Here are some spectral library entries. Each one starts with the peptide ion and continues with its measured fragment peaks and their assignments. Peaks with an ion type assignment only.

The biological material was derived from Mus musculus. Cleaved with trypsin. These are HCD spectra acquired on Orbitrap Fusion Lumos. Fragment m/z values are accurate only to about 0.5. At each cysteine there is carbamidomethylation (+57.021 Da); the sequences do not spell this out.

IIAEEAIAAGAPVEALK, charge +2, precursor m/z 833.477
-----
• 147.19; 13% "y1"
• 199.24; 54% "a2"
• 227.22; 52% "b2"
• 260.30; 20% "y2"
• 298.30; 23% "b3"
• 314.25; 21% "y3-NH3"
• 399.43; 11% "a4"
• 427.29; 28% "b4"
• 443.20; 23% "y4-NH3"
• 460.47; 13% "y4"
• 556.27; 14% "b5"
• 599.48; 13% "a6"
• 627.48; 76% "b6"
• 656.51; 100% "y6"
• 727.39; 34% "y7"
• 784.44; 98% "y8"
• 785.41; 25% "y8 13C"
• 811.52; 19% "b8"
• 926.41; 27% "y10"
• 1039.47; 15% "y11"
• 1110.53; 15% "y12"
-----
Confidence in the match: 99%